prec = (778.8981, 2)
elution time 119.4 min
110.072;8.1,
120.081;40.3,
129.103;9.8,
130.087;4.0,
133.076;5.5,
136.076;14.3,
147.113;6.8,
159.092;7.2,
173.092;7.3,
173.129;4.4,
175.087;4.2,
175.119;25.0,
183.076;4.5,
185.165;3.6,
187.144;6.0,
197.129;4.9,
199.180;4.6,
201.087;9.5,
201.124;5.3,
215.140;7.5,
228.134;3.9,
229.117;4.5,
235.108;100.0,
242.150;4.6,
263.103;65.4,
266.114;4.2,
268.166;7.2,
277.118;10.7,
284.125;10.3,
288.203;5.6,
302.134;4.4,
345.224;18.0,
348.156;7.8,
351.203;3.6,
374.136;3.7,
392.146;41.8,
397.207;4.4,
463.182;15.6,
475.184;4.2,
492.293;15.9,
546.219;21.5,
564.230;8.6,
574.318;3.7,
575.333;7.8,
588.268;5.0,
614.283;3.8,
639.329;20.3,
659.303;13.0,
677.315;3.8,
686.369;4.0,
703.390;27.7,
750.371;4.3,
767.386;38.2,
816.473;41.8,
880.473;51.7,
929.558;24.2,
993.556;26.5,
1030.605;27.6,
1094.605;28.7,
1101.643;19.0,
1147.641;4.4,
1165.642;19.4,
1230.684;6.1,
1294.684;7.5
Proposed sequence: DFEATLLQM[Oxidation]FGLR
Probability: 99%
Intensity explained: 86%
Cleavages seen: 11 of 12
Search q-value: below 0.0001
Taxon: Homo sapiens
Neutral mass: 1555.782 Da
Assigned peaks:
120.081	Imm-F
173.092	internal AT
175.119	y1
183.076	internal EA-H2O
187.144	internal TL-CO
197.129	internal TL-H2O
201.087	internal EA
215.140	internal TL
235.108	a2
242.150	internal LQ
263.103	b2
277.118	internal FE
284.125	internal EAT-H2O
288.203	y2
302.134	internal EAT
345.224	y3
348.156	internal FEA
374.136	b3-H2O
392.146	b3
463.182	b4
492.293	y4
546.219	b5-H2O
564.230	b5
574.318	y10-H2O 2+
575.333	y5-CH4SO
639.329	y5
659.303	b6-H2O
677.315	b6
703.390	y6-CH4SO
767.386	y6
816.473	y7-CH4SO
880.473	y7
929.558	y8-CH4SO
993.556	y8
1030.605	y9-CH4SO
1094.605	y9
1101.643	y10-CH4SO
1165.642	y10
1230.684	y11-CH4SO
1294.684	y11

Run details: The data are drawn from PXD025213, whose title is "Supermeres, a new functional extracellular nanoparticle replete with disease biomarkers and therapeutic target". Organism of origin: Homo sapiens. Protein digestion was performed with trypsin. Spectra were acquired by HCD fragmentation; the instrument was Q Exactive Plus.